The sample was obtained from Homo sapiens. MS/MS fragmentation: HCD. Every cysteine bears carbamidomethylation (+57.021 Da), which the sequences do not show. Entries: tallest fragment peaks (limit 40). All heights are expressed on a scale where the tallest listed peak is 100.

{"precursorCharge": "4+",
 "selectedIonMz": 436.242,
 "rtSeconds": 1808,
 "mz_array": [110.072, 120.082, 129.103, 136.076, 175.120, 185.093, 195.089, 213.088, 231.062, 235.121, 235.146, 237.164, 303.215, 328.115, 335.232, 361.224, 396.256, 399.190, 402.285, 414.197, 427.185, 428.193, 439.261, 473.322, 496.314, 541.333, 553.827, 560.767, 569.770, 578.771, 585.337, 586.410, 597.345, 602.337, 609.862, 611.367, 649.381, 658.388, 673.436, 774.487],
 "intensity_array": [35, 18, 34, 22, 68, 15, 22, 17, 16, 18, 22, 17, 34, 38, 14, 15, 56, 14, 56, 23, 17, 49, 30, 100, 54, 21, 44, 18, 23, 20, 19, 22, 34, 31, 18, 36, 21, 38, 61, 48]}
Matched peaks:
175.120  y(1) +R
303.215  y(2) +K
402.285  y(3) +V
473.322  y(4) +A
237.164  y(4)(2+)
586.410  y(5) +L
673.436  y(6) +S
774.487  y(7) +T
541.333  y(10)(2+) +GHI
361.224  y(10)(3+)
609.862  y(11)(2+) +H
658.388  y(12)(2+) +P
439.261  y(12)(3+)
213.088  b(2) +PD
328.115  b(3) +D
427.185  b(4) +V
428.193  b(8)(2+)
578.771  b(11)(2+) +ITS
649.381  y(12)-H2O(2+)
569.770  b(11)-H2O(2+)
185.093  a(2)
399.190  a(4)
195.089  internal-HG
231.062  internal-DD
235.121  internal-PH
110.072  H immonium
Suggested sequence: PDDVPHGHITSLAVKR
Certainty: very strong
Alternatives: none in contention
Calculated mass: 1740.9271 Da; Cleavages seen: 13 of 15; Residues whose order the peaks leave open: P1-D2, G7-H8